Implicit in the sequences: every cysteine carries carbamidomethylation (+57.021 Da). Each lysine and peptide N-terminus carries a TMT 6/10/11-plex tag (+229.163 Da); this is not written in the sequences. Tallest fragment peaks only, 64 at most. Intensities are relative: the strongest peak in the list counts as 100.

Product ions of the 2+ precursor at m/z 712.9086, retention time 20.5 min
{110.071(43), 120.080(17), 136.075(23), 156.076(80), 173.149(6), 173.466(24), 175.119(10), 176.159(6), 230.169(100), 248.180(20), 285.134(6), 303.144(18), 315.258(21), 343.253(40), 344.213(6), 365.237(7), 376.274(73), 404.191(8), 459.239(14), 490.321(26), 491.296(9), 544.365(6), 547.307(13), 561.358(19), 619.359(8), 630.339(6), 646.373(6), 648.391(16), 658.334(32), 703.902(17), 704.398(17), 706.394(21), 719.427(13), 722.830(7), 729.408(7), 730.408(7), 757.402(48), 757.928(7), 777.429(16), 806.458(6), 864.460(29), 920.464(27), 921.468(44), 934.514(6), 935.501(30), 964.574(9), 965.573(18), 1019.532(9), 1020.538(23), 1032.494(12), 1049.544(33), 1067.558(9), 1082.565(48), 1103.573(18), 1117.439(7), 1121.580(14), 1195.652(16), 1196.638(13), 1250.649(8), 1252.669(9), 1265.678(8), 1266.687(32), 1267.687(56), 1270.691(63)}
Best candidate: LFASASQDK
Probability correct: 0.99
Alternative assignments: none
Precursor mass error: -3.5 ppm
Share of listed intensity explained: 41%
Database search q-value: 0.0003
From protein: U3 small nucleolar RNA-associated protein 13 C-terminal domain-containing protein (CTHT_0065530, G0SG95)
Position in protein: 558-566
Species: Chaetomium thermophilum
Precursor neutral mass: 1423.803 Da
Annotated peaks: 376.274 -> y1, 491.296 -> y2, 619.359 -> y3, 706.394 -> y4, 777.429 -> y5, 864.460 -> y6, 935.501 -> y7, 1082.565 -> y8, 343.253 -> b1, 490.321 -> b2, 561.358 -> b3, 648.391 -> b4, 719.427 -> b5, 806.458 -> b6, 934.514 -> b7, 1049.544 -> b8, 315.258 -> a1, 703.902 -> p-H2O++, 704.398 -> p-NH3++, 120.080 -> imm(F), 230.169 -> cleaved tag

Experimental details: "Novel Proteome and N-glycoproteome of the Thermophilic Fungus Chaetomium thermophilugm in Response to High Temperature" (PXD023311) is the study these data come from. Organism(s): Thermochaetoides thermophila. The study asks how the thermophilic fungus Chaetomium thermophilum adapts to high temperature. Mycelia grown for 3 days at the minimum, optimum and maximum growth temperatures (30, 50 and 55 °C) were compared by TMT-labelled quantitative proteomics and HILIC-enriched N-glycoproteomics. Conditions of this sample: strain: CGMCC 3.17990; material: mycelium; medium: CCM medium; time: 3 days growth; temperature: 30, 50 and 55 °C mixed in one TMT set; fraction: 11. The proteins had been digested by trypsin. Precursors were fragmented using HCD; instrument: Q Exactive Plus.